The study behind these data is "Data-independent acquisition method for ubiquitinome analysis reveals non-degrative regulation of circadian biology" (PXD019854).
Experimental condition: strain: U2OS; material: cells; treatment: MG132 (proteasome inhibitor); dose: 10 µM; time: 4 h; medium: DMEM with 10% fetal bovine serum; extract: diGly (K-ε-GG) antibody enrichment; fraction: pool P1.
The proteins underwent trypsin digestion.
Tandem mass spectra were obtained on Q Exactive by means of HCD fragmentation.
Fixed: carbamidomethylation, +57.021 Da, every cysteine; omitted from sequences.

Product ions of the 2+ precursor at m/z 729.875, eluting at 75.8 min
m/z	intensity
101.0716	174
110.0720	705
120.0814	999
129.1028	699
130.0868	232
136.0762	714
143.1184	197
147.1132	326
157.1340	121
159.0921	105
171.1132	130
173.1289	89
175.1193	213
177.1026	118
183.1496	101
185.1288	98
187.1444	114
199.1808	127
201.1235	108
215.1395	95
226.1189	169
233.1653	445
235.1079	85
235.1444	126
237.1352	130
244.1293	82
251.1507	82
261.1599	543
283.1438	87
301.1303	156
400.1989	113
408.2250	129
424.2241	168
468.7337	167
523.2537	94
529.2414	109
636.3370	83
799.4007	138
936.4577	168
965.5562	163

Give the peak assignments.
y1 +K = 147.1132 | y3 +FN = 408.2250 | y4 +D = 523.2537 | y5 +I = 636.3370 | y6 +Y = 799.4007 | y7 +H = 936.4577 | y7(2+) = 468.7337 | b2 +LF = 261.1599 | b3 +Y = 424.2241 | y1-H2O = 129.1028 | y1-NH3 = 130.0868 | y2-NH3 = 244.1293 | a2 = 233.1653 | internal VH = 237.1352 | internal HY = 301.1303 | internal YVH = 400.1989 | internal HYID = 529.2414 | imm. H = 110.0720 | imm. F = 120.0814 | imm. Y = 136.0762

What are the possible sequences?
1. LFYVHYIDFNK: 0.99

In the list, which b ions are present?
b2 and b3.

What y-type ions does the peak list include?
y1, y3, y4, y5, y6 and y7.

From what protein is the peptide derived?
Histone acetyltransferase KAT5 (KAT5, Q92993), residues 42 to 52.

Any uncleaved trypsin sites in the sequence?
Zero missed sites.